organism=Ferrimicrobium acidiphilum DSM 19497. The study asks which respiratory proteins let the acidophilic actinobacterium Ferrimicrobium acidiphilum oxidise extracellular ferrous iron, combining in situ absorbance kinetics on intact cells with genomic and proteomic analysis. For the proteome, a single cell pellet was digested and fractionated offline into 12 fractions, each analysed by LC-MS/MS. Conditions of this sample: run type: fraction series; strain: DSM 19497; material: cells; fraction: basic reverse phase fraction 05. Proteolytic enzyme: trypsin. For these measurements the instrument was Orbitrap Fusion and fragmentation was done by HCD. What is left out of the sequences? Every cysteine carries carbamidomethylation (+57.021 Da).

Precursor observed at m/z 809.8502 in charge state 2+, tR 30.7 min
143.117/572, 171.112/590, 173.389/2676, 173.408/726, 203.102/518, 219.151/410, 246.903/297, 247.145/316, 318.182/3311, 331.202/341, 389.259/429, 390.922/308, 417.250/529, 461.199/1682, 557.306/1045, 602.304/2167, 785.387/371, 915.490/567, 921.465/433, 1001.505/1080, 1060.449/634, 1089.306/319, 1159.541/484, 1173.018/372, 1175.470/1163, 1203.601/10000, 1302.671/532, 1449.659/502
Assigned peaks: 143.117 is a2, 171.112 is b2, 557.306 is y5, 785.387 is y8, 1060.449 is y10, 1175.470 is y11
Best match: AVSWDDCGGNPGDRL
Confidence: 90%
PTMs: only the fixed ones; Molecular formula: C66H99N21O25S; Calculated mass: 1617.6842 Da; Mass error: +1.0 ppm; Share of listed intensity explained: 14%; Backbone bonds with an ion: 5 of 14; Taxon: Ferrimicrobium acidiphilum